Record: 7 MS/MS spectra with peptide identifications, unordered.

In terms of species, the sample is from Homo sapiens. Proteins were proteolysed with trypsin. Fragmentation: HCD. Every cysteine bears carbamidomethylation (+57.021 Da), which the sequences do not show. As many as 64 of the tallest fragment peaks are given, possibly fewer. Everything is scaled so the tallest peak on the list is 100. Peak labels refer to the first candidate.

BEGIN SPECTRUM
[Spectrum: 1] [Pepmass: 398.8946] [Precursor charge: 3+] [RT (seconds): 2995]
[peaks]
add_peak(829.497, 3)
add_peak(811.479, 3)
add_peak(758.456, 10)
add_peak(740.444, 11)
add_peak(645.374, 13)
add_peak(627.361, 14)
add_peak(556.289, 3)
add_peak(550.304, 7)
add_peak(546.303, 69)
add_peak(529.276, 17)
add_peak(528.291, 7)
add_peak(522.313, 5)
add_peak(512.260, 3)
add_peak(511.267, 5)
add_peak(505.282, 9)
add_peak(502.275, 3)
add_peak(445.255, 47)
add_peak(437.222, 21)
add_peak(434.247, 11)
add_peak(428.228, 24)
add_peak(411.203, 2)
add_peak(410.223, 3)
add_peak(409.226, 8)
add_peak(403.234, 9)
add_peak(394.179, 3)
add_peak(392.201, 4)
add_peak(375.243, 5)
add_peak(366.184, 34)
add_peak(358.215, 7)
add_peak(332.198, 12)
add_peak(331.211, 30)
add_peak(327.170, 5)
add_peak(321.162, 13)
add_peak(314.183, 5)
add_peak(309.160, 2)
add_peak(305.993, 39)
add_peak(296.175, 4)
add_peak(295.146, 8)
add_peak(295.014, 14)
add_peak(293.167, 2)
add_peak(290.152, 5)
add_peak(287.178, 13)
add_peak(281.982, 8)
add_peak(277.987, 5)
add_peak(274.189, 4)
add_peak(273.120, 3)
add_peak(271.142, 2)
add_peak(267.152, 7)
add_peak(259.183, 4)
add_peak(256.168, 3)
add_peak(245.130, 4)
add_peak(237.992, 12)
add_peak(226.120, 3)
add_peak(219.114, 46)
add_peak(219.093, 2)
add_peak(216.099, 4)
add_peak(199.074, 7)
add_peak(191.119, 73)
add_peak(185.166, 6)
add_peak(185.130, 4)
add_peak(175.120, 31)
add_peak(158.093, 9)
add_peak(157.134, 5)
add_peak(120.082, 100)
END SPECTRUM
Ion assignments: y1 +R = 175.120, y2 +V = 274.189, y3 +G = 331.211, y4 +N = 445.255, y5 +T = 546.303, y6 +V = 645.374, y7 +L = 758.456, y8 +A = 829.497, b2 +AF = 219.114, b3 +F = 366.184, b4 +A = 437.222, b5 +L = 550.304, y1-17 = 158.093, y3-17 = 314.183, y4-17 = 428.228, y5-18 = 528.291, y5-17 = 529.276, y6-18 = 627.361, y7-18 = 740.444, y8-18 = 811.479, a2 = 191.119, a4 = 409.226, a5 = 522.313, internal AL-28 = 157.134, internal AL = 185.130, internal TN = 216.099, internal FF-28 = 267.152, internal NGV = 271.142, internal TNG = 273.120, internal FF = 295.146, internal FAL = 332.198, Imm-F = 120.082
Top candidate: AFFALVTNGVR [99%]
Mods: none; Elemental formula: C56H87N15O14; Bonds covered: 9 of 10; Neutral mass: 1193.662 Da

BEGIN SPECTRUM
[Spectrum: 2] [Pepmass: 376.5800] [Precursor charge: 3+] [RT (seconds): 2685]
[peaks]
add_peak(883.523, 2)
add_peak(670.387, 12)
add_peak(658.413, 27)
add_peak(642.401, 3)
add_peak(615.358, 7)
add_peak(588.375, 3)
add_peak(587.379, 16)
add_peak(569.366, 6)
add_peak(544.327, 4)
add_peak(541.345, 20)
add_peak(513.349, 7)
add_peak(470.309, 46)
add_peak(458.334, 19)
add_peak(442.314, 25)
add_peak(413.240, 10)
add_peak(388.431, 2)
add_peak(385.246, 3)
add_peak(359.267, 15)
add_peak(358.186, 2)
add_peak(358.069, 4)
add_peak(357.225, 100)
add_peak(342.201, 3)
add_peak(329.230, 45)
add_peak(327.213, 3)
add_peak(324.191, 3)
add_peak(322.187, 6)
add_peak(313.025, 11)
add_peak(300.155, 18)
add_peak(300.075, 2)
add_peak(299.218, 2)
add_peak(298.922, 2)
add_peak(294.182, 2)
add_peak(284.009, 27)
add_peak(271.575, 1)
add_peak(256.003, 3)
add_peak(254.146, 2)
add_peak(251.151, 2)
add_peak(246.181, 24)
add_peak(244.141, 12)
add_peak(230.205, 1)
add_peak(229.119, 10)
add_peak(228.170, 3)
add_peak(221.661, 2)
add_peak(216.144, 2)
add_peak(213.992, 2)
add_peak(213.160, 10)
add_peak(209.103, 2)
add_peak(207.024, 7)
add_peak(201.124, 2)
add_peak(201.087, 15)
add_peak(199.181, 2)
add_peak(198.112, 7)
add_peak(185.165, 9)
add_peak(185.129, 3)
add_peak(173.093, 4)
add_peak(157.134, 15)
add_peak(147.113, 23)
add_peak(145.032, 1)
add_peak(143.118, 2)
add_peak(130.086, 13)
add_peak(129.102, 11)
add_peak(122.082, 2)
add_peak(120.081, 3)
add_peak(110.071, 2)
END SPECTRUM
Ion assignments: y1 +K = 147.113, y2 +V = 246.181, y3 +L = 359.267, y4 +V = 458.334, y5 +E = 587.379, y6 +A = 658.413, b2 +RS = 244.141, b3 +L = 357.225, b4 +I = 470.309, b5 +A = 541.345, b6 +E = 670.387, y1-18 = 129.102, y1-17 = 130.086, y2-18 = 228.170, y5-18 = 569.366, a2 = 216.144, a3 = 329.230, a4 = 442.314, a5 = 513.349, internal IA-28 = 157.134, internal AE-28 = 173.093, internal IA = 185.129, internal VL-28 = 185.165, internal AE = 201.087, internal SL = 201.124, internal VL = 213.160, internal EV = 229.119, internal AEV = 300.155, internal EVL-18 = 324.191, internal EVL = 342.201, internal SLIA = 385.246, internal IAEV = 413.240
Top candidate: RSLIAEVLVK [90%]
Mods: none; Elemental formula: C51H94N14O14; Bonds covered: 8 of 9; Neutral mass: 1126.718 Da

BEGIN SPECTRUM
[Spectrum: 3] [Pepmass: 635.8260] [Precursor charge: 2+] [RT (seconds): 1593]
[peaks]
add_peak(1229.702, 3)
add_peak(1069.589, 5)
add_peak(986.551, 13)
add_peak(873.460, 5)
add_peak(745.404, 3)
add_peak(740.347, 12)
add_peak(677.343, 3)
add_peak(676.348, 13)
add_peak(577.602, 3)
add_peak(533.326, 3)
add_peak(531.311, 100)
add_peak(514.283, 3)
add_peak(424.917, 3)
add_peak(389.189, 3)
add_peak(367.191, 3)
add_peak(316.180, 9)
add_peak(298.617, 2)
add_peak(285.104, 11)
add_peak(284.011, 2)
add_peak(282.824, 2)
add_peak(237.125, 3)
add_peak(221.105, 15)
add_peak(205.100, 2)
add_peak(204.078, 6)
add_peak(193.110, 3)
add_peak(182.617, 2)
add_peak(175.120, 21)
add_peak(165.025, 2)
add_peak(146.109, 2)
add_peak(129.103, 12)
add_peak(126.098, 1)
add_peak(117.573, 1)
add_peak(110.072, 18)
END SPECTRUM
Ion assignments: y1 +R = 175.120, y4 +PMK = 531.311, y6 +VD = 745.404, y7 +Q = 873.460, y8 +L = 986.551, b2 +HM(+15.99) = 285.104, b6 = 740.347, y4-17 = 514.283, y9-64 = 1069.589, b2-64 = 221.105, b6-64 = 676.348, internal M(+15.99)LQ = 389.189, Imm-H = 110.072
Top candidate: HM(+15.99)LQVDPMKR [99%]
Mods: oxidation on M2; Elemental formula: C53H91N17O15S2; Bonds covered: 5 of 9; Neutral mass: 1269.637 Da

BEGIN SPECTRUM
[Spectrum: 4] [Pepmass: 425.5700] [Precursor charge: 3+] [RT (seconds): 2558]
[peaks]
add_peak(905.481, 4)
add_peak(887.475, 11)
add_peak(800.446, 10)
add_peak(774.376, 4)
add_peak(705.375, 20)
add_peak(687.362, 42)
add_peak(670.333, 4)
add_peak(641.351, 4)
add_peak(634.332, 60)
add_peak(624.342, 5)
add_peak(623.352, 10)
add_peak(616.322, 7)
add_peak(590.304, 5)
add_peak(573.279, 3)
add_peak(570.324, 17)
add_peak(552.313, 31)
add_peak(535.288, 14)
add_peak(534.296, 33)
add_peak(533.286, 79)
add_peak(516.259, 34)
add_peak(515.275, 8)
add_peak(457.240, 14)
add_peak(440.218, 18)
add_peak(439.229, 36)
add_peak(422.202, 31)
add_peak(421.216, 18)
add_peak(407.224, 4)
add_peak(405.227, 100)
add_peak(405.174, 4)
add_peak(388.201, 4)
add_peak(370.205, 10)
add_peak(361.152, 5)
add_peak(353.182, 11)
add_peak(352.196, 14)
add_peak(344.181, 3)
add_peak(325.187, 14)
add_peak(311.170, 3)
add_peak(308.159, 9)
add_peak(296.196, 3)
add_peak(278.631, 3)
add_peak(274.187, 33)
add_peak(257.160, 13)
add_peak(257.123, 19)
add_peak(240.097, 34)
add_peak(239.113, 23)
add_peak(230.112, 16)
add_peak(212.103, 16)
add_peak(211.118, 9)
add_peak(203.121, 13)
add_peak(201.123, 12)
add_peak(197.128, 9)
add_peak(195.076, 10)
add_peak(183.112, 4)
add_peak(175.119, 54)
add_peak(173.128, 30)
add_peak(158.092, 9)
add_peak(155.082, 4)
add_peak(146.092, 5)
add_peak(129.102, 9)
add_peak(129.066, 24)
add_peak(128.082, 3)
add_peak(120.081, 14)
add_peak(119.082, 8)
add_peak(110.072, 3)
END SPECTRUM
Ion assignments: y1 +R = 175.119, y2 +V = 274.187, y3 +M = 405.227, y4 +Q = 533.286, y5 +T = 634.332, y6 +A = 705.375, y8 +SL = 905.481, b2 +QQ = 257.123, b3 +I = 370.205, b4 +S = 457.240, b5 +L = 570.324, y1-17 = 158.092, y2-17 = 257.160, y3-17 = 388.201, y4-18 = 515.275, y4-17 = 516.259, y5-18 = 616.322, y6-18 = 687.362, y6-18^2 = 344.181, y7-18 = 800.446, y8-18 = 887.475, b2-18 = 239.113, b2-17 = 240.097, b3-18 = 352.196, b3-17 = 353.182, b4-18 = 439.229, b4-17 = 440.218, b5-18 = 552.313, b6-18 = 623.352, internal IS-28 = 173.128, internal IS-18 = 183.112, internal IS = 201.123, internal TQ-18 = 212.103, internal TQ = 230.112, internal TQM = 361.152
Top candidate: QQISLATQMVR [90%]
Mods: none; Elemental formula: C53H95N17O17S; Bonds covered: 9 of 10; Neutral mass: 1273.688 Da

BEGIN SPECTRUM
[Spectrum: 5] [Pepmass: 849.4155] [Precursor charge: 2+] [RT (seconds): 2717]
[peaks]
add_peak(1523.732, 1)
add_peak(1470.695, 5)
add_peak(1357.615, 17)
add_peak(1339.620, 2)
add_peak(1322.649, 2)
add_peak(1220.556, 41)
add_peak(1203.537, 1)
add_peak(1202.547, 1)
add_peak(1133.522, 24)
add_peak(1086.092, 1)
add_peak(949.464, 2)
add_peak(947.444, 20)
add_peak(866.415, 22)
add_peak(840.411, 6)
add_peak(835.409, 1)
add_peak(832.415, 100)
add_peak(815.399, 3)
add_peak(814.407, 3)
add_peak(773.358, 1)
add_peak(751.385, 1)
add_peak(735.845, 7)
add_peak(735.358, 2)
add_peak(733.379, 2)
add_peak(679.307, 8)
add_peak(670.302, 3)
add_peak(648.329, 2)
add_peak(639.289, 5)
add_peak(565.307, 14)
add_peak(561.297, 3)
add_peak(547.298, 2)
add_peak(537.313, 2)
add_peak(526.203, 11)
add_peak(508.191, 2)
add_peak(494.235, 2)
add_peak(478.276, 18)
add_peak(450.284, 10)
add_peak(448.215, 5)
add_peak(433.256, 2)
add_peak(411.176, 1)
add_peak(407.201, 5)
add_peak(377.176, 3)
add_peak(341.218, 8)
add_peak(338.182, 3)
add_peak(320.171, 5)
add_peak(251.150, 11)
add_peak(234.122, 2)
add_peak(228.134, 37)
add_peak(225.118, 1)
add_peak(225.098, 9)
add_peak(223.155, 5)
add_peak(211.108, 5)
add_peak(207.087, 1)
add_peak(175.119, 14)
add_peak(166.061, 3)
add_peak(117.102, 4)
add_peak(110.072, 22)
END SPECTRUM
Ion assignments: y1 +R = 175.119, y3 +SD = 377.176, y4 +A = 448.215, y5 +L = 561.297, y6 +S = 648.329, y7 +S = 735.358, y8 +P = 832.415, y9 +D = 947.444, y10 +W = 1133.522, y11 +S = 1220.556, y12 +H = 1357.615, y12^2 = 679.307, y13 +I = 1470.695, y13^2 = 735.845, b2 +VQ = 228.134, b3 +I = 341.218, b4 +H = 478.276, b5 +S = 565.307, b6 +W = 751.385, b7 +D = 866.415, y8-18 = 814.407, y11-18 = 1202.547, y11-17 = 1203.537, y12-18^2 = 670.302, b2-17 = 211.108, b5-18 = 547.298, b6-18 = 733.379, a4 = 450.284, a5 = 537.313, precursor-18^2 = 840.411, internal HS-18 = 207.087, internal IH-28 = 223.155, internal HS = 225.098, internal IH = 251.150, internal IHS-18 = 320.171, internal IHS = 338.182, internal HSW = 411.176, internal HSWD = 526.203, Imm-H = 110.072
Top candidate: VQIHSWDPSSLASDR [99%]
Mods: none; Elemental formula: C73H112N22O25; Bonds covered: 12 of 14; Neutral mass: 1696.816 Da

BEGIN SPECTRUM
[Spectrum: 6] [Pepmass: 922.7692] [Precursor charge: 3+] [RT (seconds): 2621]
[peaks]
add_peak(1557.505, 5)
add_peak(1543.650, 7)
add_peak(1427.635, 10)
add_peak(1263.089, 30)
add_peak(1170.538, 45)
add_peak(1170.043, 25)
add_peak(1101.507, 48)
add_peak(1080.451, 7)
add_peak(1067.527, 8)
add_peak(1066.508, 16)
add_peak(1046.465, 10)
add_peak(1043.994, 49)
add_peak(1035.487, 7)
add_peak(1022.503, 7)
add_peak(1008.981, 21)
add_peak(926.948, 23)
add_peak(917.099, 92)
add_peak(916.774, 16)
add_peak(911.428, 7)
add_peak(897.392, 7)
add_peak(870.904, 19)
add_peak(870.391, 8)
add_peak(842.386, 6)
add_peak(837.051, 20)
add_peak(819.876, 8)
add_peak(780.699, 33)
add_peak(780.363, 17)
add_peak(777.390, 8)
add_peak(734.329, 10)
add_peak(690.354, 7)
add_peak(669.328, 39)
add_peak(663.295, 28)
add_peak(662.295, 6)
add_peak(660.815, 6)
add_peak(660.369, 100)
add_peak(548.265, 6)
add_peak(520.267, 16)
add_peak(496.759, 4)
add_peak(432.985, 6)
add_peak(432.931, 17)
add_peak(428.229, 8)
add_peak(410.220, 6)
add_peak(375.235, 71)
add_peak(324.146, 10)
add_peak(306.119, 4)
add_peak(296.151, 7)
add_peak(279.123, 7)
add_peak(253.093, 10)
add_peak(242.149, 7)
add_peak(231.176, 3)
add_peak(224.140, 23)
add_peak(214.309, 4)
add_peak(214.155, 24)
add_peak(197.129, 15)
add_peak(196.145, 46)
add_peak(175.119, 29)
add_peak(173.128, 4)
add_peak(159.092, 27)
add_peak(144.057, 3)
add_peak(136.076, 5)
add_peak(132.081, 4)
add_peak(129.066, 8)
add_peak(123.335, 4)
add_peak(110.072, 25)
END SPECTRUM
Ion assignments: y1 +R = 175.119, y3 +SI = 375.235, y6 +GLD = 660.369, y9 +QYD = 1066.508, y11^2 +RD = 669.328, y13^2 +WD = 819.876, y14^2 +T = 870.391, y15^2 +L = 926.948, y17^2 +AY = 1043.994, y18^2 +D = 1101.507, y19^2 +H = 1170.043, y19^3 = 780.363, y20^2 +W = 1263.089, b2 +QI = 242.149, b3 +W = 428.229, y11-17^2 = 660.815, y17-17^2 = 1035.487, b2-18 = 224.140, b3-18 = 410.220, b4-17 = 548.265, b5-18 = 662.295, b5-17 = 663.295, b6-17 = 734.329, b7-17 = 897.392, b13-17^2 = 842.386, a2 = 214.155, precursor-18^3 = 916.774, precursor-17^3 = 917.099, internal HD = 253.093, internal WH-28 = 296.151, internal WH = 324.146, Imm-H = 110.072, Imm-Y = 136.076, Imm-W = 159.092, y19^3+i = 780.699, y19^2+i = 1170.538
Top candidate: QIWHDAYLTWDRDQYDGLDSIR [99%]
Mods: none; Elemental formula: C124H176N34O39; Bonds covered: 12 of 21; Neutral mass: 2765.286 Da

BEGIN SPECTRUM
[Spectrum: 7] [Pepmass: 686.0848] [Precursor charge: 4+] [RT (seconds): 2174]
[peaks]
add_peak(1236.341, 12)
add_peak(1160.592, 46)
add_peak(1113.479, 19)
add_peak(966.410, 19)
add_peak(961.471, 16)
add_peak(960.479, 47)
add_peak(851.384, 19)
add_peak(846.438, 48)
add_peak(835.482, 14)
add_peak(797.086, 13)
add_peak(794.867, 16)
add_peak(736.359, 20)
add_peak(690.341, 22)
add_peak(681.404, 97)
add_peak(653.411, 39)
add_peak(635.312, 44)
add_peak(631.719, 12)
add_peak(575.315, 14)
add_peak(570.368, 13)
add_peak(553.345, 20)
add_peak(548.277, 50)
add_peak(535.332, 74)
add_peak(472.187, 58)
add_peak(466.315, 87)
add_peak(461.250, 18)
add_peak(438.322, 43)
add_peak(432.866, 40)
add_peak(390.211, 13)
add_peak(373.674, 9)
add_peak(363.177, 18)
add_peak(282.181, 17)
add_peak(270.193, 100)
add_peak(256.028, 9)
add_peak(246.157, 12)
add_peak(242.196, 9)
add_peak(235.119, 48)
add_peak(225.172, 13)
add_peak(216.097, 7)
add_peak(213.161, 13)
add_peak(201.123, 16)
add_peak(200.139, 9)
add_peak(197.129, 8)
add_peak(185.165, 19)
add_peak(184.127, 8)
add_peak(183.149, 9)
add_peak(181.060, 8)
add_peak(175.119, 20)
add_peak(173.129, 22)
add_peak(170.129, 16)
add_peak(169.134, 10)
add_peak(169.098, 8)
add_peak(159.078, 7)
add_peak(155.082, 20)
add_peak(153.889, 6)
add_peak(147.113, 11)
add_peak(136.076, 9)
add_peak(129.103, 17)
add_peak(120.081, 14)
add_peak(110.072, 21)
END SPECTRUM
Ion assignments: y1 +R = 175.119, y3 +QS = 390.211, y4 +A = 461.250, y5 +S = 548.277, y6 +S = 635.312, y7 +T = 736.359, y8 +D = 851.384, y9 +D = 966.410, y10 +F = 1113.479, y14^2 = 794.867, b2 +RI = 270.193, b3^2 +P = 184.127, b4 +V = 466.315, b5 +S = 553.345, b6 +Q = 681.404, b8 +PG = 835.482, b5-18 = 535.332, a2 = 242.196, a4 = 438.322, a6 = 653.411, internal PG = 155.082, internal SA = 159.078, internal PV-28 = 169.134, internal PV = 197.129, internal SQ = 216.097, internal PH = 235.119, internal PHQ = 363.177, internal PGMAD = 472.187, Imm-H = 110.072, Imm-F = 120.081
Top candidate: RIPVSQPGMADPHQLFDDTSSAQSR as its M+1 isotope [90%]
Mods: none; Elemental formula: C115H182N36O40S; Bonds covered: 16 of 24; Neutral mass: 2740.310 Da (M+1 peak)